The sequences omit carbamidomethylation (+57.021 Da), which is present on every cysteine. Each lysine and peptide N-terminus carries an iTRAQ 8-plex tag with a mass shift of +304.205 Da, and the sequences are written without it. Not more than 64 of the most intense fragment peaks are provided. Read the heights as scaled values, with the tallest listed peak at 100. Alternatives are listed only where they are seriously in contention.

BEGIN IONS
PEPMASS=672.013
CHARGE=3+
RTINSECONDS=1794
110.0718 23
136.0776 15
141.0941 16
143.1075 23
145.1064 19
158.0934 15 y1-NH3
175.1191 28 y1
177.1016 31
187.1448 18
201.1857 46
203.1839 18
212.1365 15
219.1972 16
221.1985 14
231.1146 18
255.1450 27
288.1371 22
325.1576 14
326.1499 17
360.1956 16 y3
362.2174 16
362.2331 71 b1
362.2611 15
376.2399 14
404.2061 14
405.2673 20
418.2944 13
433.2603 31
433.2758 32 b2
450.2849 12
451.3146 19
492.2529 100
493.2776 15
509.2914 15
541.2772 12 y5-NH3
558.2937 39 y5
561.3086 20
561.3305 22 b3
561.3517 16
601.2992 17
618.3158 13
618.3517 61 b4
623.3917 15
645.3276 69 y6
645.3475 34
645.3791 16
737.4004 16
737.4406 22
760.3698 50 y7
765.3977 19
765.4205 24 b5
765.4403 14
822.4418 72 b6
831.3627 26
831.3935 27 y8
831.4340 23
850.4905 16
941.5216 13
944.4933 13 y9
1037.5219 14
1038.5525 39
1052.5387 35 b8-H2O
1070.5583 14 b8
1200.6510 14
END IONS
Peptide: GAQGFGFTIADSPTGQR
Confidence in the match: 0.99
Elemental formula: C81[13C]7H136N25[15N]O28
Calculated mass: 2013.0223 Da
Bond coverage: 13 of 16
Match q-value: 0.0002
Protein match: Membrane associated guanylate kinase, WW and PDZ domain containing 2 (Magi2, A0A8I6AQ06)
Location: 611-627
Species: Rattus norvegicus

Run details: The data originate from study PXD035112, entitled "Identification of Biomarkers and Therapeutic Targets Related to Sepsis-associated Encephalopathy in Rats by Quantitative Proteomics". Organism of origin: Rattus norvegicus. Whole brains (3 pooled per tube) lysed in SDS buffer, reduced, alkylated, trypsin digested, iTRAQ 8-plex labelled, high-pH reversed-phase fractionated into 12 fractions, nano-LC C18 with data-dependent acquisition on a TripleTOF 5600. Digest: trypsin. Acquisition instrument: TripleTOF 5600.